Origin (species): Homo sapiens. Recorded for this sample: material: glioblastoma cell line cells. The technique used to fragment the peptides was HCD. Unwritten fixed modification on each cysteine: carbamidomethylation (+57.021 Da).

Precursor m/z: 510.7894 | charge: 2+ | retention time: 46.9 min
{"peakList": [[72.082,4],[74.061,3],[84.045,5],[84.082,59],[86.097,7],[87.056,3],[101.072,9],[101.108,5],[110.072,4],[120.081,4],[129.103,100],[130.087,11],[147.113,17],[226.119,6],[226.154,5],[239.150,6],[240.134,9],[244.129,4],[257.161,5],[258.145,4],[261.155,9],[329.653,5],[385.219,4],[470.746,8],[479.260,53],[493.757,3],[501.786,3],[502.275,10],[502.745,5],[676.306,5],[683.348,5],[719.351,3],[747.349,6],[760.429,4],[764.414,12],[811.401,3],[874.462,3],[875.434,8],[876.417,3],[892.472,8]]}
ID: KQSTTTINK, likely, 65%; or KQSTTTLNK, long shot, 30%
Fragment matches under the best match: Imm-T at 74.061 | Imm-Q-NH3 at 84.045 | Imm-K-NH3 at 84.082 | Imm-L/I at 86.097 | Imm-N at 87.056 | Imm-Q at 101.072 | a(1) at 101.108 | y(1)-H2O at 129.103 | y(1)-NH3 at 130.087 | y(1) at 147.113 | b(2)-H2O at 239.150 | b(2)-NH3 at 240.134 | y(2)-NH3 at 244.129 | b(2) at 257.161 | y(2) at 261.155 | parent-H2O 2+ at 501.786 | parent-NH3 2+ at 502.275 | y(7) at 764.414 | b(8) at 874.462 | y(8) at 892.472